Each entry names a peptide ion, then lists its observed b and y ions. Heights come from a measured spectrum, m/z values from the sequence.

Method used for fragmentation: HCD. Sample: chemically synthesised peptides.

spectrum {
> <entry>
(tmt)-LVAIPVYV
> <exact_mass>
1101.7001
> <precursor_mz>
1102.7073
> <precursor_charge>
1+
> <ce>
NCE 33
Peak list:
MZ=281.150 int=5.0 annotation=y2 | MZ=343.254 int=20.0 annotation=b1
MZ=442.323 int=27.0 annotation=b2 | MZ=477.271 int=3.0 annotation=y4
MZ=513.360 int=100.0 annotation=b3 | MZ=626.444 int=50.0 annotation=b4
MZ=822.565 int=2.0 annotation=b6
}

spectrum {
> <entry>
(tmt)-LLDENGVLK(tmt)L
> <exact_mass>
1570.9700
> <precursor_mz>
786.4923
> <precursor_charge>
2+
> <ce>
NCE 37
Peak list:
MZ=343.254 int=100.0 annotation=b1 | MZ=456.338 int=64.0 annotation=b2
MZ=489.360 int=25.0 annotation=y2 | MZ=571.365 int=39.0 annotation=b3
MZ=602.444 int=19.0 annotation=y3 | MZ=700.408 int=11.0 annotation=b4
MZ=720.945 int=21.0 annotation=b9++ | MZ=758.534 int=11.0 annotation=y5
MZ=814.451 int=5.0 annotation=b5 | MZ=871.472 int=9.0 annotation=b6
MZ=872.577 int=7.0 annotation=y6 | MZ=970.541 int=19.0 annotation=b7
MZ=1001.619 int=23.0 annotation=y7 | MZ=1083.625 int=7.0 annotation=b8
MZ=1116.646 int=13.0 annotation=y8 | MZ=1229.730 int=15.0 annotation=y9
}

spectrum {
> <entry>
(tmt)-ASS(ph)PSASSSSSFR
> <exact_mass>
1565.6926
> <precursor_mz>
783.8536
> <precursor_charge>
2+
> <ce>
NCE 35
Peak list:
MZ=175.119 int=40.0 annotation=y1 | MZ=301.207 int=38.0 annotation=b1
MZ=322.187 int=3.0 annotation=y2 | MZ=388.239 int=19.0 annotation=b2
MZ=409.219 int=4.0 annotation=y3 | MZ=496.251 int=5.0 annotation=y4
MZ=555.238 int=4.0 annotation=b3 | MZ=583.283 int=3.0 annotation=y5
MZ=670.315 int=6.0 annotation=y6 | MZ=757.348 int=9.0 annotation=y7
MZ=828.385 int=11.0 annotation=y8 | MZ=1012.469 int=100.0 annotation=y10
}

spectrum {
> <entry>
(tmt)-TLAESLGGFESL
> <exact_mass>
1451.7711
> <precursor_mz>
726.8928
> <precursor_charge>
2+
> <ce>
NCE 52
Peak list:
MZ=132.102 int=34.0 annotation=y1 | MZ=219.134 int=20.0 annotation=y2
MZ=331.218 int=96.0 annotation=b1 | MZ=444.302 int=95.0 annotation=b2
MZ=515.339 int=90.0 annotation=b3 | MZ=644.382 int=100.0 annotation=b4
MZ=731.414 int=65.0 annotation=b5 | MZ=844.498 int=8.0 annotation=b6
MZ=901.519 int=14.0 annotation=b7 | MZ=958.541 int=5.0 annotation=b8
}

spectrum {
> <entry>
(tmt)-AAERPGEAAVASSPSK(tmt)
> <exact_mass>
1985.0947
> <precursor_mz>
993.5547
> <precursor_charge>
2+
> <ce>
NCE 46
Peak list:
MZ=301.207 int=90.1 annotation=b1 | MZ=372.244 int=80.2 annotation=b2
MZ=376.276 int=70.3 annotation=y1 | MZ=463.308 int=14.3 annotation=y2
MZ=501.287 int=100.0 annotation=b3 | MZ=560.361 int=91.2 annotation=y3
MZ=647.393 int=15.4 annotation=y4 | MZ=657.388 int=39.6 annotation=b4
MZ=734.425 int=17.6 annotation=y5 | MZ=805.462 int=15.4 annotation=y6
MZ=811.462 int=11.0 annotation=b6 | MZ=940.505 int=36.3 annotation=b7
MZ=1082.579 int=15.4 annotation=b9
}

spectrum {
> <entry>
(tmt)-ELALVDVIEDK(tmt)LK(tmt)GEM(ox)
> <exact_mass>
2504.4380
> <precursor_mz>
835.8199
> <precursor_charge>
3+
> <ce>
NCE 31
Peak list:
MZ=166.053 int=18.2 annotation=y1 | MZ=359.213 int=29.6 annotation=b1
MZ=472.297 int=14.8 annotation=b2 | MZ=543.334 int=27.3 annotation=b3
MZ=590.362 int=100.0 annotation=y6++ | MZ=647.876 int=26.1 annotation=y7++
MZ=656.418 int=29.6 annotation=b4 | MZ=712.397 int=15.9 annotation=y8++
MZ=755.486 int=28.4 annotation=b5 | MZ=768.939 int=13.6 annotation=y9++
MZ=818.473 int=57.9 annotation=y10++ | MZ=842.500 int=36.4 annotation=b11++
MZ=870.513 int=64.8 annotation=b6 | MZ=875.987 int=15.9 annotation=y11++
MZ=899.042 int=19.3 annotation=b12++ | MZ=969.582 int=13.6 annotation=b7
MZ=982.063 int=15.9 annotation=y13++ | MZ=1017.581 int=15.9 annotation=y14++
MZ=1074.124 int=21.6 annotation=y15++ | MZ=1326.735 int=29.6 annotation=b10
}

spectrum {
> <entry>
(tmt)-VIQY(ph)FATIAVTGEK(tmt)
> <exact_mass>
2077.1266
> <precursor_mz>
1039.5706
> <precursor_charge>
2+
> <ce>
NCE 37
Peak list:
MZ=329.239 int=100.0 annotation=b1 | MZ=376.276 int=50.0 annotation=y1
MZ=442.323 int=63.0 annotation=b2 | MZ=505.318 int=11.0 annotation=y2
MZ=562.340 int=37.0 annotation=y3 | MZ=570.381 int=42.0 annotation=b3
MZ=663.387 int=49.0 annotation=y4 | MZ=762.456 int=27.0 annotation=y5
MZ=813.411 int=23.0 annotation=b4 | MZ=833.493 int=46.0 annotation=y6
MZ=946.577 int=14.0 annotation=y7 | MZ=960.479 int=18.0 annotation=b5
MZ=1031.516 int=20.0 annotation=b6 | MZ=1047.625 int=15.0 annotation=y8
MZ=1118.662 int=14.0 annotation=y9 | MZ=1132.564 int=8.0 annotation=b7
MZ=1245.648 int=6.0 annotation=b8 | MZ=1265.730 int=11.0 annotation=y10
MZ=1316.685 int=11.0 annotation=b9 | MZ=1415.754 int=4.0 annotation=b10
MZ=1508.760 int=3.0 annotation=y11 | MZ=1749.903 int=3.0 annotation=y13
}

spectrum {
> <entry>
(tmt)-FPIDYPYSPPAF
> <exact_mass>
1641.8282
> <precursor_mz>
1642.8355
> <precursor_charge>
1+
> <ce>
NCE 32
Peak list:
MZ=334.176 int=6.0 annotation=y3 | MZ=377.239 int=28.0 annotation=b1
MZ=431.229 int=37.0 annotation=y4 | MZ=474.291 int=5.0 annotation=b2
MZ=518.261 int=3.0 annotation=y5 | MZ=587.375 int=10.0 annotation=b3
MZ=702.402 int=100.0 annotation=b4 | MZ=778.377 int=4.0 annotation=y7
MZ=865.466 int=40.0 annotation=b5 | MZ=941.440 int=1.0 annotation=y8
MZ=962.518 int=9.0 annotation=b6 | MZ=1125.582 int=16.0 annotation=b7
MZ=1212.614 int=23.0 annotation=b8 | MZ=1266.604 int=1.0 annotation=y11
MZ=1309.667 int=1.0 annotation=b9 | MZ=1477.756 int=1.0 annotation=b11
}